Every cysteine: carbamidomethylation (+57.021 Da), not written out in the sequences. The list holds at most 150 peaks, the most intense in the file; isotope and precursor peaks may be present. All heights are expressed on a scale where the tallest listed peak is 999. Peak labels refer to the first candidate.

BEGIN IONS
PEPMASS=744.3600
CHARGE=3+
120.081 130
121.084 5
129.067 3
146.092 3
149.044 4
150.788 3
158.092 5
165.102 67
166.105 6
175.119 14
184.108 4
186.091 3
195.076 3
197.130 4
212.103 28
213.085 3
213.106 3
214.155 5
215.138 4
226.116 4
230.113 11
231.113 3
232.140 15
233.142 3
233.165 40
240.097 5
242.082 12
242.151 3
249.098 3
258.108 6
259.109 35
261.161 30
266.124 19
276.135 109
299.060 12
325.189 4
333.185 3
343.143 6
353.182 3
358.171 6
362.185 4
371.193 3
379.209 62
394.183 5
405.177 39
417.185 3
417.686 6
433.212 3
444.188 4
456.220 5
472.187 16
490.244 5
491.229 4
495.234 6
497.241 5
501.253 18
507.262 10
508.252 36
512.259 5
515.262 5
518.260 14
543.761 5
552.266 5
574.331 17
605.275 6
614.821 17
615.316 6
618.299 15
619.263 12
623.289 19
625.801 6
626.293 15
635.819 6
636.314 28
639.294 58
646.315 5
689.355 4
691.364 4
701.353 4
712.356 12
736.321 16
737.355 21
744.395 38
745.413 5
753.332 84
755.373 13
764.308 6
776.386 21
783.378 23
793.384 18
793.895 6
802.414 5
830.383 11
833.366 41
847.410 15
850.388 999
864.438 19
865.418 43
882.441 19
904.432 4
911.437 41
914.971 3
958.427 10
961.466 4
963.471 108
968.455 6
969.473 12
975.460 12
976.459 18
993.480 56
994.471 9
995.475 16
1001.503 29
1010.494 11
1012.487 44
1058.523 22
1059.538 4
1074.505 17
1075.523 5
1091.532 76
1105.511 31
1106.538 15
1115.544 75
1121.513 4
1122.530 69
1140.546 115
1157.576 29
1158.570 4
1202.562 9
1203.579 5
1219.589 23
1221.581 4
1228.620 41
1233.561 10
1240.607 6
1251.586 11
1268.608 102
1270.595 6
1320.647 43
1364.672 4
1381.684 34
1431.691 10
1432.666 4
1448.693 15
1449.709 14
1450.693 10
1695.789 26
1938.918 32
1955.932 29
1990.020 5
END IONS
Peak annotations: y1 +R 175.119, y2 +G 232.140, y3 +F 379.209, y4 +E 508.252, y5 +M 639.294, y6 +N 753.332, y7 +P 850.388, y8 +L 963.471, y9 +Q 1091.532, y10 +Q 1219.589, y11 +T 1320.647, y12 +Q 1448.693, y13²⁺ +H 793.384, y16 +ELQ 1955.932, b2 +FQ 276.135, b3 +E 405.177, b4 +L 518.260, b5 +Q 646.315, b6 +H 783.378, b7 +Q 911.437, b7²⁺ 456.220, b8 +T 1012.487, b9 +Q 1140.546, b10 +Q 1268.608, b11 +L 1381.684, y1-NH3 158.092, y3-NH3 362.185, y4-H2O 490.244, y4-NH3 491.229, y7-NH3 833.366, y7-NH3²⁺ 417.185, y9-NH3 1074.505, y10-NH3 1202.562, y14-H2O 1695.789, y16-NH3 1938.918, y16-H2O²⁺ 969.473, b2-NH3 259.109, b8-H2O 994.471, b9-H2O 1122.530, b10-NH3 1251.586, b10-H2O²⁺ 625.801, b10-NH3²⁺ 626.293, b11-NH3 1364.672, a10 1240.607, int PN-CO 184.108, int PN 212.103, int LQ-CO 214.155, int QT 230.113, int QE-H2O 240.097, int LQ 242.151, int QE 258.108, int QH 266.124, int LPN 325.189, int PNM 343.143, int QEL-H2O 353.182, int QTQ 358.171, int QEL 371.193, int QHQ 394.183, int PNME 472.187, int QHQT 495.234, immonium F 120.081, immonium F iso1 121.084, int PN iso1 213.106, y2 iso1 233.142
Top candidate: FQELQHQTQQLPNMEFGR (99%)
Monoisotopic mass: 2230.0589 Da
Precursor error: -0.3 ppm
Explained intensity: 70%
Backbone bonds with an ion: 16 of 17
Protein match: peptidylprolyl isomerase (LOC113505231, A0A7E5WST7)
Taxon: Trichoplusia ni
Precursor neutral mass: 2230.058 Da

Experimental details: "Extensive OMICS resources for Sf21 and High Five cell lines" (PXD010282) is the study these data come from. The study covers Spodoptera frugiperda and Trichoplusia ni. Sample conditions: strain: High Five; material: cells; extract: tryptic peptides, high pH reversed-phase prefractionated; method: MaxQuant Andromeda peak list, HCD FTMS. Digestion: trypsin. Fragments with a clear isotope pattern were recalculated as singly charged ions.